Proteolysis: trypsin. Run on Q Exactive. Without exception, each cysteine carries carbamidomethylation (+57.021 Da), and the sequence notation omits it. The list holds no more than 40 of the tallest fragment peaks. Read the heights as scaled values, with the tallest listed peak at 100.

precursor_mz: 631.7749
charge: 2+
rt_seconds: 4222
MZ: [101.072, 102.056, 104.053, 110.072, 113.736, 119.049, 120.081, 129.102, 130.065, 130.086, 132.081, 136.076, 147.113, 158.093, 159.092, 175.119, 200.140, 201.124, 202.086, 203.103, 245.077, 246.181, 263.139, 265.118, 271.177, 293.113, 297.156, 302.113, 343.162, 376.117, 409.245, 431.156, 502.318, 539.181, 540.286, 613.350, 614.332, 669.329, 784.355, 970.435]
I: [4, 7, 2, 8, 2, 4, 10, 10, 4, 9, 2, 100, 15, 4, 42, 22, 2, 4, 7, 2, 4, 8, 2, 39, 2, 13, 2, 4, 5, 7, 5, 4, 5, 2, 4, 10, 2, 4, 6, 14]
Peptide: YEWDEMYVK 0.99
Modifications: none
Molecular formula: C59H79N11O18S
Calculated monoisotopic mass: 1261.5325 Da
Precursor error: +2.2 ppm
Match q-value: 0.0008
Order taken from the database: Y1-E2
Identified fragments: imm Y at 136.076, imm W at 159.092, a2+ at 265.118, y1+ at 147.113, y7+ at 970.435, b2+ at 293.113, y1-H2O+ at 129.102, y1-NH3+ at 130.086, y2+ at 246.181, imm E at 102.056, int DEM at 376.117, y6+ at 784.355, y3+ at 409.245, int WD at 302.113, y5+ at 669.329, y4+ at 540.286, int EWD at 431.156, int DE at 245.077, imm M at 104.053, int YV at 263.139, int DEMY at 539.181